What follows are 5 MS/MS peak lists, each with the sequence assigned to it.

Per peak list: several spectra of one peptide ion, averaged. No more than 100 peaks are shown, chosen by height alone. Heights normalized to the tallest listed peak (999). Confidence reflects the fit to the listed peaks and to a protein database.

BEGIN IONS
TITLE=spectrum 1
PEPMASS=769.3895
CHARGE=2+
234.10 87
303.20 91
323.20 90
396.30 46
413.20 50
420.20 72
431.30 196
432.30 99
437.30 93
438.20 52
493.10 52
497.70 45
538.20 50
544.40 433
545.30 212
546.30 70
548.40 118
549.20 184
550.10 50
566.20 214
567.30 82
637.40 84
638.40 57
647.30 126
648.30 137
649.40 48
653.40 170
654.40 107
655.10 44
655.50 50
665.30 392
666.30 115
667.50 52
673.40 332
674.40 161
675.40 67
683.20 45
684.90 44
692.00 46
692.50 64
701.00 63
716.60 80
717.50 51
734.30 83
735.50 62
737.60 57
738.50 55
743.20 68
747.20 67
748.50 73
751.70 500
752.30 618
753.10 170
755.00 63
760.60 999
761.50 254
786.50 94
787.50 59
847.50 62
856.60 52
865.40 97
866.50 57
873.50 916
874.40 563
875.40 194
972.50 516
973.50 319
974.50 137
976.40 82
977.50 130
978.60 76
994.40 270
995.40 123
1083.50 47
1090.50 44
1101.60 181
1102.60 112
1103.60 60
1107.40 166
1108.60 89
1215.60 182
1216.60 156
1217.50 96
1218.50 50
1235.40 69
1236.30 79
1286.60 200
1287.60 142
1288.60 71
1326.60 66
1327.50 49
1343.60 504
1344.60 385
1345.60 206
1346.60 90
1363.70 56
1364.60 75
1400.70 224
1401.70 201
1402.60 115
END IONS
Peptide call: HGGANEVSLEIQQR [almost certain]
Share of listed intensity explained: 72%
Organism: Escherichia coli
Fragment annotation:
y2: 303.20
y3: 431.30
y4: 544.40
y5: 673.40
y6: 786.50
y7: 873.50
y8: 972.50
y9: 1101.60
y10: 1215.60
y11: 1286.60
y12: 1343.60
y13: 1400.70
y13++: 701.00
b4: 323.20
b6: 566.20
b7: 665.30
b8: 752.30
b9: 865.40
b10: 994.40
b11: 1107.40
b13: 1363.70
y3-H2O: 413.20
y9-H2O: 1083.50
y12-NH3: 1326.60
b3-H2O: 234.10
b5-NH3: 420.20
b6-NH3: 549.20
b7-H2O: 647.30
b7-NH3: 648.30
b8-H2O: 734.30
b9-H2O: 847.50
b10-H2O: 976.40
b10-NH3: 977.50
b11-NH3: 1090.50
a6: 538.20
b5 or y7++: 437.30
precursor-H2O++: 760.60
b6-NH3 13C: 550.10
b6 13C: 567.30
b7-NH3 13C: 649.40
b7 13C: 666.30
y5 13C: 674.40
y6 13C: 787.50
b9 13C: 866.50
y7 13C: 874.40
y8 13C: 973.50
b10-NH3 13C: 978.60
b10 13C: 995.40
y9 13C: 1102.60
b11 13C: 1108.60
y10 13C: 1216.60
y11 13C: 1287.60
y12-NH3 13C: 1327.50
y12 13C: 1344.60
y13 13C: 1401.70

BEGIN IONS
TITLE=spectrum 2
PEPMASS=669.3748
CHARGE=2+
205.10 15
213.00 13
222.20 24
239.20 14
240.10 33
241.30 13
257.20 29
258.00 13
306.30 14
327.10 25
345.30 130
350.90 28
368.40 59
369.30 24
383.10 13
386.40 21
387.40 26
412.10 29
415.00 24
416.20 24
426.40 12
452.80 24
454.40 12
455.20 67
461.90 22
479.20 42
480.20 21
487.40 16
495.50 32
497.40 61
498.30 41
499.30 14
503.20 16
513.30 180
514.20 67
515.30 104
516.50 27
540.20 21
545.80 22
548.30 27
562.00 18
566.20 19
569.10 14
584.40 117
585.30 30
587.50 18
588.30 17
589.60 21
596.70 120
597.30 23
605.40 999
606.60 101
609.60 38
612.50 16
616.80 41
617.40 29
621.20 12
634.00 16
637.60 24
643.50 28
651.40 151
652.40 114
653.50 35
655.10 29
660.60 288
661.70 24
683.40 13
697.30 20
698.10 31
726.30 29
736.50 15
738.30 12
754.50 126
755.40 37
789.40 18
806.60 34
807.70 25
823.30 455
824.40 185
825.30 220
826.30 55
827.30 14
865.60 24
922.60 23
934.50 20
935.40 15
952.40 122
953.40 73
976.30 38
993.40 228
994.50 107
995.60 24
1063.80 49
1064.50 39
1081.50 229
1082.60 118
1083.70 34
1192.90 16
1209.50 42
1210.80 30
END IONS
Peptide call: KKEEPAAAPAPTK [almost certain]
Share of listed intensity explained: 66%
Organism: Escherichia coli
Fragment annotation:
y3: 345.30
y4: 416.20
y5: 513.30
y6: 584.40
y9: 823.30
y10: 952.40
y11: 1081.50
y12: 1209.50
y12++: 605.40
b2: 257.20
b3: 386.40
b4: 515.30
b7: 754.50
b8: 825.30
b9: 922.60
b10: 993.40
y3-H2O: 327.10
y11-NH3: 1064.50
b2-NH3: 240.10
precursor-H2O++: 660.60
y5 13C: 514.20
y6 13C: 585.30
b7 13C: 755.40
y9 13C: 824.40
b8 13C: 826.30
y10 13C: 953.40
b10 13C: 994.50
y11 13C: 1082.60

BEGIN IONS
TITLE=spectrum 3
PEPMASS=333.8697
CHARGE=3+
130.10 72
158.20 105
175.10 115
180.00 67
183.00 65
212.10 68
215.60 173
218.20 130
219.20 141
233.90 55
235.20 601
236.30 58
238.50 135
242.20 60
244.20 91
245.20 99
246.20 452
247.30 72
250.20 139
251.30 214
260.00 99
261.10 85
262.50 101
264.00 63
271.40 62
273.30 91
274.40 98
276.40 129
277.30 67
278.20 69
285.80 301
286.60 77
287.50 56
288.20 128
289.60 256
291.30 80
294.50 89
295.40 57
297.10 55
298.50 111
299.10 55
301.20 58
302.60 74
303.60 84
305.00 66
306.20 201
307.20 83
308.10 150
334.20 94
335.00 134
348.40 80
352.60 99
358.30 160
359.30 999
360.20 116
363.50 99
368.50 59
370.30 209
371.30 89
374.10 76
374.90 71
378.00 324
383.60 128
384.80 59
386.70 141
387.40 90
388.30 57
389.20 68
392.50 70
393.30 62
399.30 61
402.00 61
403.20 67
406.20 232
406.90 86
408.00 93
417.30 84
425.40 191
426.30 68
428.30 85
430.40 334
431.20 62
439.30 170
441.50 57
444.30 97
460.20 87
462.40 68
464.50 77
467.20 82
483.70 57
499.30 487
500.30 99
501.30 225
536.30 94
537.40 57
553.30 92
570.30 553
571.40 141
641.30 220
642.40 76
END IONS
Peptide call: KAAVEAAIAR [almost certain]
Share of listed intensity explained: 38%
Organism: Escherichia coli
Fragment annotation:
y1: 175.10
y2: 246.20
y3: 359.30
y4: 430.40
y5: 501.30
y5++: 251.30
b4: 370.30
b5: 499.30
b5++: 250.20
b6: 570.30
b6++: 285.80
b7: 641.30
b8++: 378.00
y3 13C: 360.20
y4 13C: 431.20
b5 13C: 500.30
b6 13C: 571.40
b7 13C: 642.40

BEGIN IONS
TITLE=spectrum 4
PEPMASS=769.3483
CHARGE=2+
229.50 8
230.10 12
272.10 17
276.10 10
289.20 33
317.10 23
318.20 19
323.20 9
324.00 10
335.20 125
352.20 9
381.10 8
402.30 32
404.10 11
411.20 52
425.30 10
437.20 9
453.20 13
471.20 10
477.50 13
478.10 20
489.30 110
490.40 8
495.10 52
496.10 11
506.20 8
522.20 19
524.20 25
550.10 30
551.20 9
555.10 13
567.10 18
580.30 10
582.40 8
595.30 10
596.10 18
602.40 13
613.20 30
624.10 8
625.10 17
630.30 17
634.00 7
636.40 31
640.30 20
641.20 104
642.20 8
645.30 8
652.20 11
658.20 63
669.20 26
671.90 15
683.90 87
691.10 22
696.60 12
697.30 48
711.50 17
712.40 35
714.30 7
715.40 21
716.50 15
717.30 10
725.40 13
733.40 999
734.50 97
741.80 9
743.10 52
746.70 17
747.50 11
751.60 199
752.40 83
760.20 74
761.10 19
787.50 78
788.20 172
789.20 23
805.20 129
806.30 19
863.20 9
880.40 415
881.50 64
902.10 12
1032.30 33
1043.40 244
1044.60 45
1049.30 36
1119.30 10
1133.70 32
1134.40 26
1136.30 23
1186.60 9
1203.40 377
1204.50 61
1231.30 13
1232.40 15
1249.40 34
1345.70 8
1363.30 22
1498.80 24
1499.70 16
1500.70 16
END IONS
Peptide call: NGYC[+57.0215]YFPFSLNR [almost certain]
Share of listed intensity explained: 73%
Organism: Escherichia coli
Fragment annotation:
y2: 289.20
y3: 402.30
y4: 489.30
y5: 636.40
y6: 733.40
y7: 880.40
y8: 1043.40
y9: 1203.40
y10++: 683.90
y11++: 712.40
b3: 335.20
b4: 495.10
b5: 658.20
b6: 805.20
b8: 1049.30
b9: 1136.30
b10: 1249.40
y6-H2O: 715.40
b3-H2O: 317.10
b4-NH3: 478.10
b5-H2O: 640.30
b5-NH3: 641.20
b6-NH3: 788.20
b8-NH3: 1032.30
precursor-H2O++: 760.20
y4 13C: 490.40
b4 13C: 496.10
b5-NH3 13C: 642.20
y6 13C: 734.50
b6-NH3 13C: 789.20
b6 13C: 806.30
y7 13C: 881.50
y8 13C: 1044.60
y9 13C: 1204.50

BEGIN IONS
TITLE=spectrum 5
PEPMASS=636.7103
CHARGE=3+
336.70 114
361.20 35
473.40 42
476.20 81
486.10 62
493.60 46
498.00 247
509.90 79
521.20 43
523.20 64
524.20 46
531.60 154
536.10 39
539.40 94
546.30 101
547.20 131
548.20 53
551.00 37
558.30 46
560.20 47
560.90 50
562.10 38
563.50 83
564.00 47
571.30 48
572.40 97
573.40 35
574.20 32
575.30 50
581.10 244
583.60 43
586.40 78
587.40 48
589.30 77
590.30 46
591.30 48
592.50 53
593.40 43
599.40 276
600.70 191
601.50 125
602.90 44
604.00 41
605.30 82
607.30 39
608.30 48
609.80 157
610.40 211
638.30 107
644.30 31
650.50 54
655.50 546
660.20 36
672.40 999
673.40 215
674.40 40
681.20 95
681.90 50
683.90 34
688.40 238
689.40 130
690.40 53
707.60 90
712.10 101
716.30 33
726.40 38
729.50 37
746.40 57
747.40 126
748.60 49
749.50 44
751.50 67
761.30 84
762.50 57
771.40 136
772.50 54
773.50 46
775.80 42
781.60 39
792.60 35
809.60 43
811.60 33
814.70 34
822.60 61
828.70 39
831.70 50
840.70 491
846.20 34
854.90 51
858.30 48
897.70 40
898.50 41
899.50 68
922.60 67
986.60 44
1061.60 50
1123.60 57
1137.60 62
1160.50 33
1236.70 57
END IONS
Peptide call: LSTLALPLISQVPGETLR [almost certain]
Share of listed intensity explained: 34%
Organism: Escherichia coli
Fragment annotation:
y5: 575.30
y6: 672.40
y6++: 336.70
y7: 771.40
y8: 899.50
y9: 986.60
y12++: 655.50
y13++: 712.10
y14++: 747.40
b6: 599.40
b8: 809.60
b9: 922.60
b11: 1137.60
b12: 1236.70
b12-H2O++: 609.80
y6 13C: 673.40
y7 13C: 772.50

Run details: The biological material was derived from Escherichia coli. Fragmentation by CID. Fragments were measured at unit resolution, so match them within 0.5 m/z.